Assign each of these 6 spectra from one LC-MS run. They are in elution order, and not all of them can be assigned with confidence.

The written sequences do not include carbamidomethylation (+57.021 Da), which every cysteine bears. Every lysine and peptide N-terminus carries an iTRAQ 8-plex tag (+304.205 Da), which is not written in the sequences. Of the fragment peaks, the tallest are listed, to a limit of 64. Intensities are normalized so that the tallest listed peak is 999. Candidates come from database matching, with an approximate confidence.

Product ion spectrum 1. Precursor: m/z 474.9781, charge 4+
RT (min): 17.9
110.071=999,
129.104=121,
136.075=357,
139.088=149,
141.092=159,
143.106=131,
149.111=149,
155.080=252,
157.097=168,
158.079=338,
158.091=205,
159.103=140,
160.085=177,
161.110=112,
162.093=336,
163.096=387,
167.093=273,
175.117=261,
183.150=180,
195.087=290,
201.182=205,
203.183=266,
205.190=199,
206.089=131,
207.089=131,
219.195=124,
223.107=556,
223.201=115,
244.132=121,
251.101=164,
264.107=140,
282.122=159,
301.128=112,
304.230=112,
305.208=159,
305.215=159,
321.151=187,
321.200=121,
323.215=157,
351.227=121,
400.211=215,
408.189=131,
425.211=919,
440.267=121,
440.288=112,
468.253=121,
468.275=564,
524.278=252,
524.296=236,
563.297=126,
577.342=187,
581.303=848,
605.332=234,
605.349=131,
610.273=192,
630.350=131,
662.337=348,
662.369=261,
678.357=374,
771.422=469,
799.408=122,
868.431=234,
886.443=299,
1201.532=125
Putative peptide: YHGHSMSDPGVSYR
Confidence: almost certain, 99%
Could also be: -
Modifications: only the fixed ones; Error: -3.1 ppm; Share of listed intensity explained: 61%; Residues whose order the peaks leave open: M6-D8, S12-Y13
Fragment assignments:
110.071=999 "imm(H)",
129.104=121 "?",
136.075=357 "imm(Y)",
139.088=149 "?",
141.092=159 "?",
143.106=131 "?",
149.111=149 "?",
155.080=252 "int PG",
157.097=168 "int GV",
158.079=338 "?",
158.091=205 "y1-NH3",
159.103=140 "?",
160.085=177 "?",
161.110=112 "?",
162.093=336 "?",
163.096=387 "?",
167.093=273 "int HG-CO",
175.117=261 "y1",
183.150=180 "?",
195.087=290 "int HG",
201.182=205 "?",
203.183=266 "?",
205.190=199 "?",
206.089=131 "?",
207.089=131 "?",
219.195=124 "?",
223.107=556 "int SY-CO",
223.201=115 "?",
244.132=121 "?",
251.101=164 "int SY",
264.107=140 "?",
282.122=159 "?",
301.128=112 "?",
304.230=112 "?",
305.208=159 "?",
305.215=159 "?",
321.151=187 "y2-NH3",
321.200=121 "?",
323.215=157 "?",
351.227=121 "?",
400.211=215 "b4^2",
408.189=131 "y3-NH3",
425.211=919 "y3",
440.267=121 "?",
440.288=112 "a1",
468.253=121 "?",
468.275=564 "b1",
524.278=252 "y4",
524.296=236 "?",
563.297=126 "y5-H2O",
577.342=187 "a2",
581.303=848 "y5",
605.332=234 "b2",
605.349=131 "?",
610.273=192 "b8^2",
630.350=131 "?",
662.337=348 "?",
662.369=261 "b3",
678.357=374 "y6",
771.422=469 "a4",
799.408=122 "b4",
868.431=234 "b5-H2O",
886.443=299 "b5",
1201.532=125 "b8-H2O"

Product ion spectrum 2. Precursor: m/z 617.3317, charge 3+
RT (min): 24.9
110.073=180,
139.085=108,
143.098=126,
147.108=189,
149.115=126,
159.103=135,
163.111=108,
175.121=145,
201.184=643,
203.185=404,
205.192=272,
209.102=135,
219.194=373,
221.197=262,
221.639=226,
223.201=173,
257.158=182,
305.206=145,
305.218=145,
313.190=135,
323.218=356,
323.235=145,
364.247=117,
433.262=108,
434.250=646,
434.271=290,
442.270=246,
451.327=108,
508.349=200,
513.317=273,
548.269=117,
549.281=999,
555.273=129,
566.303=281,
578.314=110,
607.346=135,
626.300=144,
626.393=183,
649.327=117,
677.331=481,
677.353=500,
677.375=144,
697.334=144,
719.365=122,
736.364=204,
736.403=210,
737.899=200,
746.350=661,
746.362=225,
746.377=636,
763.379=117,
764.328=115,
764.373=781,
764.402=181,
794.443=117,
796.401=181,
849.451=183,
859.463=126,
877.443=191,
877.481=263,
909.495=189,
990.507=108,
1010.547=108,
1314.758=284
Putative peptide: HALLEADVAAHQDR
Confidence: highly likely, 90%
Could also be: -
Modifications: only the fixed ones; Error: -0.9 ppm; Share of listed intensity explained: 13%; Residues whose order the peaks leave open: L4-D7, H11-D13
Fragment assignments:
110.073=180 "imm(H)",
139.085=108 "?",
143.098=126 "?",
147.108=189 "?",
149.115=126 "?",
159.103=135 "?",
163.111=108 "?",
175.121=145 "y1",
201.184=643 "?",
203.185=404 "?",
205.192=272 "?",
209.102=135 "?",
219.194=373 "?",
221.197=262 "?",
221.639=226 "b1^2",
223.201=173 "?",
257.158=182 "b2^2",
305.206=145 "?",
305.218=145 "?",
313.190=135 "?",
323.218=356 "?",
323.235=145 "?",
364.247=117 "?",
433.262=108 "?",
434.250=646 "?",
434.271=290 "?",
442.270=246 "b1",
451.327=108 "?",
508.349=200 "?",
513.317=273 "b2",
548.269=117 "?",
549.281=999 "?",
555.273=129 "y4",
566.303=281 "?",
578.314=110 "?",
607.346=135 "?",
626.300=144 "y5",
626.393=183 "b3",
649.327=117 "?",
677.331=481 "?",
677.353=500 "?",
677.375=144 "?",
697.334=144 "y6",
719.365=122 "?",
736.364=204 "?",
736.403=210 "?",
737.899=200 "?",
746.350=661 "?",
746.362=225 "?",
746.377=636 "?",
763.379=117 "?",
764.328=115 "?",
764.373=781 "?",
764.402=181 "?",
794.443=117 "?",
796.401=181 "y7",
849.451=183 "?",
859.463=126 "?",
877.443=191 "?",
877.481=263 "?",
909.495=189 "?",
990.507=108 "?",
1010.547=108 "?",
1314.758=284 "?"

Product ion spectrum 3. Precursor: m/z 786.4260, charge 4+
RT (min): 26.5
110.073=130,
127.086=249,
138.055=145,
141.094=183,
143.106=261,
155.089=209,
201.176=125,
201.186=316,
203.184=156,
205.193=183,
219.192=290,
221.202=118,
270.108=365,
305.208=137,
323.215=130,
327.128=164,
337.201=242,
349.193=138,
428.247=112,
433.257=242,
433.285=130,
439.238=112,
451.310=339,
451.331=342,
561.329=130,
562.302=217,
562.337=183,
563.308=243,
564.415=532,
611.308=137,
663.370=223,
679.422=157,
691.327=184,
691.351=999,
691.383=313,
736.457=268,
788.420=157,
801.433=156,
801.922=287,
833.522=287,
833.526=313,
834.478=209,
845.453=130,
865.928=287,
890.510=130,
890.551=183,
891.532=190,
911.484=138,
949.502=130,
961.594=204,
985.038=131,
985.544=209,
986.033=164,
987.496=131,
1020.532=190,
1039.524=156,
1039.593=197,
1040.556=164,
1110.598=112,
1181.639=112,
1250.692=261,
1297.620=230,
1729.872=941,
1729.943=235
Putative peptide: QEEPPPGPPRPDQPAAAAAAGPGDLK
Confidence: highly likely, 90%
Could also be: -
Modifications: only the fixed ones; Error: +2.6 ppm; Share of listed intensity explained: 32%; Residues whose order the peaks leave open: Q1-E2, P5-G7, P8-Q13, P14-A15, G21-P22, D24-L25
Fragment assignments:
110.073=130 "?",
127.086=249 "?",
138.055=145 "?",
141.094=183 "?",
143.106=261 "?",
155.089=209 "?",
201.176=125 "?",
201.186=316 "?",
203.184=156 "?",
205.193=183 "?",
219.192=290 "?",
221.202=118 "?",
270.108=365 "int PGD",
305.208=137 "intact tag",
323.215=130 "?",
327.128=164 "int GPGD",
337.201=242 "?",
349.193=138 "?",
428.247=112 "?",
433.257=242 "?",
433.285=130 "?",
439.238=112 "?",
451.310=339 "y1",
451.331=342 "?",
561.329=130 "?",
562.302=217 "b2",
562.337=183 "?",
563.308=243 "?",
564.415=532 "?",
611.308=137 "?",
663.370=223 "a3",
679.422=157 "y3",
691.327=184 "?",
691.351=999 "b3",
691.383=313 "?",
736.457=268 "y4",
788.420=157 "b4",
801.433=156 "?",
801.922=287 "?",
833.522=287 "?",
833.526=313 "?",
834.478=209 "?",
845.453=130 "?",
865.928=287 "?",
890.510=130 "y6",
890.551=183 "?",
891.532=190 "?",
911.484=138 "?",
949.502=130 "b15^2",
961.594=204 "?",
985.038=131 "?",
985.544=209 "?",
986.033=164 "?",
987.496=131 "?",
1020.532=190 "b17^2",
1039.524=156 "b7",
1039.593=197 "?",
1040.556=164 "?",
1110.598=112 "?",
1181.639=112 "?",
1250.692=261 "?",
1297.620=230 "?",
1729.872=941 "b13",
1729.943=235 "?"

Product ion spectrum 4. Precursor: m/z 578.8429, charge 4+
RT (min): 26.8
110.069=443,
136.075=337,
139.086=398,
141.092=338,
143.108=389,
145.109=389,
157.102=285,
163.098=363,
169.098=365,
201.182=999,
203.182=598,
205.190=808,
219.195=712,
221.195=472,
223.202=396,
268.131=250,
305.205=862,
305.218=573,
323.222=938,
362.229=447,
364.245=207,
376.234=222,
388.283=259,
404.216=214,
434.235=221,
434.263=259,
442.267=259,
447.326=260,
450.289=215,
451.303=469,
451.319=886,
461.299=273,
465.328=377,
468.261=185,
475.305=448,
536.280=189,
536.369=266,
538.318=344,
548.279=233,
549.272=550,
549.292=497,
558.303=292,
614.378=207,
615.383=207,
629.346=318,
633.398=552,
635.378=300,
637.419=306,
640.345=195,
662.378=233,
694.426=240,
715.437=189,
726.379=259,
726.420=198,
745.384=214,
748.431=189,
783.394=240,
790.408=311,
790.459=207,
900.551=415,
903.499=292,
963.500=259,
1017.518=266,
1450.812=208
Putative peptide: EDLQLDKPASGVK
Confidence: more likely than not, 65%
Could also be: -
Fragment assignments:
110.069=443 "?",
136.075=337 "?",
139.086=398 "?",
141.092=338 "?",
143.108=389 "?",
145.109=389 "?",
157.102=285 "?",
163.098=363 "?",
169.098=365 "?",
201.182=999 "?",
203.182=598 "?",
205.190=808 "?",
219.195=712 "?",
221.195=472 "?",
223.202=396 "?",
268.131=250 "?",
305.205=862 "?",
305.218=573 "intact tag",
323.222=938 "?",
362.229=447 "?",
364.245=207 "?",
376.234=222 "?",
388.283=259 "?",
404.216=214 "?",
434.235=221 "?",
434.263=259 "b1",
442.267=259 "?",
447.326=260 "?",
450.289=215 "?",
451.303=469 "?",
451.319=886 "y1",
461.299=273 "?",
465.328=377 "?",
468.261=185 "?",
475.305=448 "?",
536.280=189 "?",
536.369=266 "?",
538.318=344 "?",
548.279=233 "?",
549.272=550 "?",
549.292=497 "b2",
558.303=292 "?",
614.378=207 "?",
615.383=207 "?",
629.346=318 "?",
633.398=552 "?",
635.378=300 "?",
637.419=306 "?",
640.345=195 "?",
662.378=233 "b3",
694.426=240 "?",
715.437=189 "?",
726.379=259 "?",
726.420=198 "?",
745.384=214 "?",
748.431=189 "?",
783.394=240 "?",
790.408=311 "?",
790.459=207 "?",
900.551=415 "?",
903.499=292 "b5",
963.500=259 "?",
1017.518=266 "?",
1450.812=208 "b7"

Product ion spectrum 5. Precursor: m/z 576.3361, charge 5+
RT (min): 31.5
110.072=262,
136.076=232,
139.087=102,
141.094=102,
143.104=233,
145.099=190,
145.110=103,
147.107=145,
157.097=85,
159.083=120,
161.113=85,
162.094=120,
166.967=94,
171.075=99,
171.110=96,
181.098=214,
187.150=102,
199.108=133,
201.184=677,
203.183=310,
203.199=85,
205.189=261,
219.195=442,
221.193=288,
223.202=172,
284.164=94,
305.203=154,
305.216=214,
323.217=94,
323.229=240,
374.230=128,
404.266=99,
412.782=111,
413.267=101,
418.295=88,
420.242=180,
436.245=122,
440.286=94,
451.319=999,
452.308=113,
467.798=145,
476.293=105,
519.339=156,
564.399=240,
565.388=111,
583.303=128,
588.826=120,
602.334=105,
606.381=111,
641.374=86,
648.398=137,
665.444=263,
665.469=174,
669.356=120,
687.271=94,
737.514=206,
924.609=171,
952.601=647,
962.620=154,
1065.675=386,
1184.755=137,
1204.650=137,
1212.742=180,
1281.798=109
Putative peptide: KSQIFSTASDNQPTVTIK
Confidence: almost certain, 99%
Could also be: -
Modifications: only the fixed ones; Error: +2.3 ppm; Share of listed intensity explained: 33%; Residues whose order the peaks leave open: S6-Q12, P13-V15
Fragment assignments:
110.072=262 "?",
136.076=232 "?",
139.087=102 "?",
141.094=102 "?",
143.104=233 "?",
145.099=190 "?",
145.110=103 "?",
147.107=145 "?",
157.097=85 "?",
159.083=120 "?",
161.113=85 "?",
162.094=120 "?",
166.967=94 "?",
171.075=99 "?",
171.110=96 "?",
181.098=214 "?",
187.150=102 "?",
199.108=133 "?",
201.184=677 "?",
203.183=310 "?",
203.199=85 "?",
205.189=261 "?",
219.195=442 "?",
221.193=288 "?",
223.202=172 "?",
284.164=94 "?",
305.203=154 "?",
305.216=214 "?",
323.217=94 "?",
323.229=240 "?",
374.230=128 "?",
404.266=99 "b2-NH3^2",
412.782=111 "b2^2",
413.267=101 "?",
418.295=88 "?",
420.242=180 "?",
436.245=122 "?",
440.286=94 "?",
451.319=999 "y1",
452.308=113 "?",
467.798=145 "b3-H2O^2",
476.293=105 "?",
519.339=156 "?",
564.399=240 "y2",
565.388=111 "?",
583.303=128 "?",
588.826=120 "?",
602.334=105 "?",
606.381=111 "?",
641.374=86 "?",
648.398=137 "?",
665.444=263 "y3",
665.469=174 "?",
669.356=120 "?",
687.271=94 "?",
737.514=206 "b1",
924.609=171 "a3",
952.601=647 "b3",
962.620=154 "y6",
1065.675=386 "b4",
1184.755=137 "a5",
1204.650=137 "?",
1212.742=180 "b5",
1281.798=109 "b6-H2O"

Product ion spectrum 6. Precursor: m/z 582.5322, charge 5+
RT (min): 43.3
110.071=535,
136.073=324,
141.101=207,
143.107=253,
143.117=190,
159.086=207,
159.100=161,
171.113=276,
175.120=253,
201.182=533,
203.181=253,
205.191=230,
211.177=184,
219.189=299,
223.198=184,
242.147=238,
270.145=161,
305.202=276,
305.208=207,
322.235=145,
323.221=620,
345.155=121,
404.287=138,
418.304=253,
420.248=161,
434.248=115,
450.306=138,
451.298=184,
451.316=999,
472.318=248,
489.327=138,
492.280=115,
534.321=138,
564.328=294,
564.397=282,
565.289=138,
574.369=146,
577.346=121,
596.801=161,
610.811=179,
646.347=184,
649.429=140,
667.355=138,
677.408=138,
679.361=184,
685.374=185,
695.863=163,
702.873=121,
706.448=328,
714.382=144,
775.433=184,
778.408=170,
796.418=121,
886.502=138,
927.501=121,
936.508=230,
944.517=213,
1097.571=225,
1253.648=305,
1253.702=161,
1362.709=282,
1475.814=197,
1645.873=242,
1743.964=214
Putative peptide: VAFTGSTEVGHLIQIAAGSSNLK
Confidence: highly likely, 90%
Could also be: -
Modifications: only the fixed ones; Error: -1.1 ppm; Share of listed intensity explained: 18%; Residues whose order the peaks leave open: V1-E8, V9-G10, L12-N21
Fragment assignments:
110.071=535 "imm(H)",
136.073=324 "?",
141.101=207 "?",
143.107=253 "?",
143.117=190 "?",
159.086=207 "?",
159.100=161 "?",
171.113=276 "?",
175.120=253 "?",
201.182=533 "?",
203.181=253 "?",
205.191=230 "?",
211.177=184 "?",
219.189=299 "?",
223.198=184 "?",
242.147=238 "?",
270.145=161 "?",
305.202=276 "?",
305.208=207 "?",
322.235=145 "?",
323.221=620 "?",
345.155=121 "?",
404.287=138 "?",
418.304=253 "?",
420.248=161 "?",
434.248=115 "?",
450.306=138 "?",
451.298=184 "?",
451.316=999 "y1",
472.318=248 "?",
489.327=138 "?",
492.280=115 "?",
534.321=138 "?",
564.328=294 "?",
564.397=282 "y2",
565.289=138 "?",
574.369=146 "?",
577.346=121 "?",
596.801=161 "?",
610.811=179 "?",
646.347=184 "?",
649.429=140 "?",
667.355=138 "?",
677.408=138 "?",
679.361=184 "?",
685.374=185 "?",
695.863=163 "b11^2",
702.873=121 "?",
706.448=328 "?",
714.382=144 "?",
775.433=184 "?",
778.408=170 "?",
796.418=121 "?",
886.502=138 "?",
927.501=121 "?",
936.508=230 "?",
944.517=213 "?",
1097.571=225 "b8",
1253.648=305 "b10",
1253.702=161 "?",
1362.709=282 "?",
1475.814=197 "?",
1645.873=242 "?",
1743.964=214 "?"

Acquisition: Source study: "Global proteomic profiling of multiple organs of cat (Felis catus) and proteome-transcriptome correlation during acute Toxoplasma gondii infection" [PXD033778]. Origin (species): Felis catus. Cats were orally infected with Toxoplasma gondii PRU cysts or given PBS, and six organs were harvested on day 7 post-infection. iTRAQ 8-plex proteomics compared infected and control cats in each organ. Experimental condition: time: 7 days post-infection. Protein cleavage by trypsin. For these measurements the instrument was TripleTOF 5600.